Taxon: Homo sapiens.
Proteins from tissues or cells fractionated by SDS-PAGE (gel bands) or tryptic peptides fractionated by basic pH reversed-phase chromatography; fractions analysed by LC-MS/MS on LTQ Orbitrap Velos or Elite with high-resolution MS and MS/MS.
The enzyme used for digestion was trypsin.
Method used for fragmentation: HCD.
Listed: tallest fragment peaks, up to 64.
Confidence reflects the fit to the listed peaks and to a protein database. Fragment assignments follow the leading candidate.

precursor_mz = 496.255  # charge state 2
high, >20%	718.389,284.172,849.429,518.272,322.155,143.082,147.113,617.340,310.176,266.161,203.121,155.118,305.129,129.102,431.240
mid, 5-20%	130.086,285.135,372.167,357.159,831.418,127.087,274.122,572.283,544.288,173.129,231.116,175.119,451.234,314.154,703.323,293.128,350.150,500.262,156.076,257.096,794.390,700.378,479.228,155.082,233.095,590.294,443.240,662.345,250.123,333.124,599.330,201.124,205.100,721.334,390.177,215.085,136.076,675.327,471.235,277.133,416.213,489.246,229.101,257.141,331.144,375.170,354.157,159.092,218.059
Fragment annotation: 147.113 = y(1) +K | 284.172 = y(2) +H | 431.240 = y(3) +F | 518.272 = y(4) +S | 617.340 = y(5) +V | 718.389 = y(6) +T | 849.429 = y(7) +M | 143.082 = b(1) +(carb)-V | 274.122 = b(2) +M | 375.170 = b(3) +T | 129.102 = y(1)-H2O | 130.086 = y(1)-NH3 | 266.161 = y(2)-H2O | 500.262 = y(4)-H2O | 599.330 = y(5)-H2O | 700.378 = y(6)-H2O | 831.418 = y(7)-H2O | 416.213 = y(7)-H2O++ | 357.159 = b(3)-H2O | 173.129 = internal TV-CO | 201.124 = internal TV | 205.100 = internal MT-CO | 215.085 = internal MT-H2O | 233.095 = internal MT | 257.141 = internal FH-CO | 285.135 = internal FH | 354.157 = internal SFH-H2O | 372.167 = internal SFH | 471.235 = internal VSFH
Match: (carb)-VMTVSFHK
Estimated probability: 99%
Other contenders: none
Modifications: carbamylation on the N-terminus | Molecular formula: C44H70N12O12S | Monoisotopic mass: 990.4957 Da | Matched intensity: 61% | Bond coverage: 7 of 7